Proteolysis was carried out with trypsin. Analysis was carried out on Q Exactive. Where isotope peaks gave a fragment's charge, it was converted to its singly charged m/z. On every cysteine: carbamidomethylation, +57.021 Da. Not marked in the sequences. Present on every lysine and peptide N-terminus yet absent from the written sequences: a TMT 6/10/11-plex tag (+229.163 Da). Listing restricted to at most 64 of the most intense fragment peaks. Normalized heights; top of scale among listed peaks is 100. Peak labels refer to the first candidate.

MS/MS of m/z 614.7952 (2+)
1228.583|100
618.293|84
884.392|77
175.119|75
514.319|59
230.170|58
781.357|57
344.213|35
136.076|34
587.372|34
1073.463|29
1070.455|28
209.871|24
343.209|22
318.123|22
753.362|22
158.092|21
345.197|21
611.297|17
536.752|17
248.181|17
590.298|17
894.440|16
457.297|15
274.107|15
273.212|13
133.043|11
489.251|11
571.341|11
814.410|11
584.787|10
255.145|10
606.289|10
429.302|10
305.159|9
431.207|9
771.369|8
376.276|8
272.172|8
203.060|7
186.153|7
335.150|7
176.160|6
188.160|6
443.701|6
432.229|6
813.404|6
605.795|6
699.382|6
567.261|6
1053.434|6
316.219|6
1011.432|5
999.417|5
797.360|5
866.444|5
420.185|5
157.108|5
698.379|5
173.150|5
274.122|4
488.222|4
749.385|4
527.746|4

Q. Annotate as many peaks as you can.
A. 175.119 is y1 +R; 335.150 is y2 +C; 611.297 is y4 +YL; 797.360 is y6 +GE; 884.392 is y7 +S; 345.197 is b1 +D; 432.229 is b2 +S; 489.251 is b3 +G; 618.293 is b4 +E; 781.357 is b5 +Y; 894.440 is b6 +L; 157.108 is y1-H2O; 158.092 is y1-NH3; 318.123 is y2-NH3; 431.207 is y3-NH3; 590.298 is a4; 753.362 is a5; 866.444 is a6; 605.795 is precursor-H2O++; 1228.583 is precursor; 274.122 is int(LC); 133.043 is imm(C(cam)); 136.076 is imm(Y); 230.170 is whole tag

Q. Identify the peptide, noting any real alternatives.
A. DSGEYLCR
Confidence: near certain

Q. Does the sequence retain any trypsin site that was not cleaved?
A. It has none.

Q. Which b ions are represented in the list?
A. b1, b2, b3, b4, b5 and b6.

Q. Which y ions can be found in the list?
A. y1, y2, y4, y6 and y7.

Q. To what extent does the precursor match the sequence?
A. The computed m/z is 614.7951; the error is therefore +0.1 ppm.